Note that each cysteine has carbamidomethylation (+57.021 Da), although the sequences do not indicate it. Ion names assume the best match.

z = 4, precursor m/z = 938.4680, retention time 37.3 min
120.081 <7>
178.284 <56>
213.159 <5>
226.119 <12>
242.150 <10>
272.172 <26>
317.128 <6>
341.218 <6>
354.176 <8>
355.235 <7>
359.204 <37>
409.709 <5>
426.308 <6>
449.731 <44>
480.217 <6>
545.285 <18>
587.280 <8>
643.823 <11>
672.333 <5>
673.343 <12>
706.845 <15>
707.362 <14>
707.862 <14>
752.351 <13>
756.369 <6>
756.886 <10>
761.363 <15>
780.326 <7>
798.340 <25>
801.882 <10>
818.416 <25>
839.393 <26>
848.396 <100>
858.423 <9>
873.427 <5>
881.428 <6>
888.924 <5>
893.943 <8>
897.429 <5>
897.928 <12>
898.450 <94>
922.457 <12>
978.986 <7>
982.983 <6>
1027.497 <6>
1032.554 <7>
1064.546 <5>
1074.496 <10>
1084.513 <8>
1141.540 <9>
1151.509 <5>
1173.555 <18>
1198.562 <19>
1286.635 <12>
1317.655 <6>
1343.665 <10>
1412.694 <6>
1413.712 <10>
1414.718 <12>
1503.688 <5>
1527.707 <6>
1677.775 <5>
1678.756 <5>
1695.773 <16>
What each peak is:
- 272.17: y2
- 359.20: y3
- 545.29: y4
- 673.34: y5
- 898.45: y7
- 449.73: y7^2
- 1027.50: y8
- 1084.51: y9
- 1141.54: y10
- 1198.56: y11
- 1527.71: y16
- 1695.77: y18
- 848.40: y18^2
- 897.93: y19^2
- 982.98: y21^2
- 761.36: b6
- 858.42: b7
- 1074.50: b9
- 1173.56: b10
- 587.28: b10^2
- 1286.64: b11
- 643.82: b11^2
- 1343.67: b12
- 672.33: b12^2
- 1503.69: b13
- 752.35: b13^2
- 801.88: b14^2
- 893.94: b16^2
- 922.46: b17^2
- 978.99: b18^2
- 881.43: y7-NH3
- 1677.78: y18-H2O
- 1678.76: y18-NH3
- 839.39: y18-H2O^2
- 888.92: y19-H2O^2
- 213.16: internal VL
- 226.12: internal PQ
- 242.15: internal LAG
- 317.13: internal GCV
- 341.22: internal VLAG
- 354.18: internal PQQ
- 355.24: internal LAGL
- 120.08: imm. F
Rank 1: SEFFHLPSEVLGCVLAGLVPAGGGGTGGGEPQQWSPR, almost certain
Molecular formula: C167H252N46O51S | Matched intensity: 73% | Bonds covered: 22 of 36 | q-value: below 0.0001 | From protein: Tudor domain-containing protein 6 (Tdrd6, P61407) | Taxon: Mus musculus | Observed mass: 3749.843 Da | Residues whose order the peaks leave open: S1-L6, S8-E9, L15-A16, P20-A21, G22-T26, P31-Q32, P36-R37

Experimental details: Organism(s): Mus musculus. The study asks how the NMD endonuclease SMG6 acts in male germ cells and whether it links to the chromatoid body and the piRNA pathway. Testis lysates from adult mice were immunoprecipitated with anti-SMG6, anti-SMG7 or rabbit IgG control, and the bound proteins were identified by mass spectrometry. The proteins underwent trypsin digestion. Mass spectrometer: LTQ Orbitrap Elite. Fragmentation method: HCD.